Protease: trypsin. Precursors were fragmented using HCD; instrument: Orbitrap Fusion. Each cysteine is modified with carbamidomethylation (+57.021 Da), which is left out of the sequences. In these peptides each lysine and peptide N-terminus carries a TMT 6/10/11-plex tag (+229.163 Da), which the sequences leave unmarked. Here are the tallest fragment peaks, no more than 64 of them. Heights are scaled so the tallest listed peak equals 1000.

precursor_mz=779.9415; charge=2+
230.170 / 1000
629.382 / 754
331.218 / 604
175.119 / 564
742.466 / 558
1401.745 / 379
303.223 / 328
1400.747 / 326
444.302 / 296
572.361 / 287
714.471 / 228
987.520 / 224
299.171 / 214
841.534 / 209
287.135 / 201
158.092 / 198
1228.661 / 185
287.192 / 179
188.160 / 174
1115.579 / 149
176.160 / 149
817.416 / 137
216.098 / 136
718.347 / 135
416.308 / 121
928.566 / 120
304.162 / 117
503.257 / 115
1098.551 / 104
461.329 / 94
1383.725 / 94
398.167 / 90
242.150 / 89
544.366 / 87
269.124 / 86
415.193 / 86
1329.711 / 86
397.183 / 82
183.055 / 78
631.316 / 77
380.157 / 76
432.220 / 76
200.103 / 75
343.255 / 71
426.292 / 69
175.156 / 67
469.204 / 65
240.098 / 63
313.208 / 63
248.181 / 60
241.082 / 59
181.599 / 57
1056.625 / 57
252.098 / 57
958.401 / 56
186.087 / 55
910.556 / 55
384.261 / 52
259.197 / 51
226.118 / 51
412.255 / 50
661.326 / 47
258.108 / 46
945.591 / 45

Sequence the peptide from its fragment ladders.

Precursor (2+) at m/z 779.9415: neutral mass 1557.868 Da.

y series | from C-terminus | start H2O + H+ (19.018):
y1 175.119: +156.101 = R
y2 304.162: +129.043 = E
y3 432.220: +128.058 = Q
y4 503.257: +71.037 = A
y5 631.316: +128.059 = Q
y6 718.347: +87.031 = S
y7 817.416: +99.069 = V
y9 987.520: +170.104 = a mass that would fit A + V, or G + L/I
y10 1115.579: +128.059 = Q
y11 1228.661: +113.082 = L/I
From the last y ion to the intact peptide (MH+): 330.21 = T with the terminal +229.16

The b ions, taken from the N-terminus, build up from a proton (1.007):
b1 331.218: +330.211 = T with the terminal +229.16
b2 444.302: +113.084 = L/I
b3 572.361: +128.059 = Q
b4 629.382: +57.021 = G
b5 742.466: +113.084 = L/I
b6 841.534: +99.068 = V
b7 928.566: +87.032 = S
b8 1056.625: +128.059 = Q

The matched peptide is TLQGIVSQAQER, calculated mass 1557.868 Da. These steps cannot tell L from I.

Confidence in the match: 0.99
Peaks accounted for:
230.170 whole tag
629.382 b4+
331.218 b1+
175.119 y1+
742.466 b5+
303.223 a1+
444.302 b2+
572.361 b3+
714.471 a5+
987.520 y9+
299.171 int. LQG
841.534 b6+
287.135 y2-NH3+
158.092 y1-NH3+
1228.661 y11+
1115.579 y10+
817.416 y7+
216.098 int. SQ
718.347 y6+
416.308 a2+
928.566 b7+
304.162 y2+
503.257 y4+
1098.551 y10-NH3+
242.150 int. LQ
544.366 a3+
415.193 y3-NH3+
631.316 y5+
432.220 y3+
200.103 int. QA
426.292 b2-H2O+
240.098 int. QE-H2O
1056.625 b8+
186.087 int. QG
910.556 b7-H2O+
412.255 int. LQGI
258.108 int. QE